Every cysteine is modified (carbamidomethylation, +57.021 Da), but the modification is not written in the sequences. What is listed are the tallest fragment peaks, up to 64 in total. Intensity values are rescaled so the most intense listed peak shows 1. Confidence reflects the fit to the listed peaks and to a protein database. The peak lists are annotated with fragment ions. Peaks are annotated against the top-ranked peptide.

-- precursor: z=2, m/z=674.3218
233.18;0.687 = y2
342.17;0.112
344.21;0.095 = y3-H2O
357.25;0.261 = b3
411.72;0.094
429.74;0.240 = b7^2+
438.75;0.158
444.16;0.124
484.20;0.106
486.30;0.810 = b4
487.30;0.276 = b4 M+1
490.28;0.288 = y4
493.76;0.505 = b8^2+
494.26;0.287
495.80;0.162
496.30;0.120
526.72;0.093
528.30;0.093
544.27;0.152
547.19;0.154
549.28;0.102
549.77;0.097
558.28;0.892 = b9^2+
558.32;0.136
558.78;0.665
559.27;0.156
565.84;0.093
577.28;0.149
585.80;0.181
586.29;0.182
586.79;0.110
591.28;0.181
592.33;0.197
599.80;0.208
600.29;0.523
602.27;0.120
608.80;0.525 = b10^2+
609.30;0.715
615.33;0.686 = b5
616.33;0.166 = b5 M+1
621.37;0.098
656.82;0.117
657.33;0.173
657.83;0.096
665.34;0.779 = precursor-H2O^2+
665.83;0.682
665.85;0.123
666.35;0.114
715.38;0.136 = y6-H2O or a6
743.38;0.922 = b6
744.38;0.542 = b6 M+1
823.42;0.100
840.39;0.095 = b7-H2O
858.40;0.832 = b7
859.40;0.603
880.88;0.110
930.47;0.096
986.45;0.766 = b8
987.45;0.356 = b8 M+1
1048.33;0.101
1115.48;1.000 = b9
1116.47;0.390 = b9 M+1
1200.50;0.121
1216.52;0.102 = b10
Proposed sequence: RSLEEQDQETL
Probability correct: 0.99
Close rivals: -
Modifications: none | Elemental formula: C54H90N16O24 | Calculated monoisotopic mass: 1346.6314 Da | Explained intensity: 59% | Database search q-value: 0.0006 | Order not shown by the fragments: R1-L3

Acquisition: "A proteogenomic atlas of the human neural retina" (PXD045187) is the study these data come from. Derived from Homo sapiens. Sample details: material: neural retina; clinical group: healthy (no visual impairment). The peptides result from digestion with chymotrypsin. Instrument used: timsTOF Pro 2. Fragment masses are of low resolution, good to about 0.5 m/z.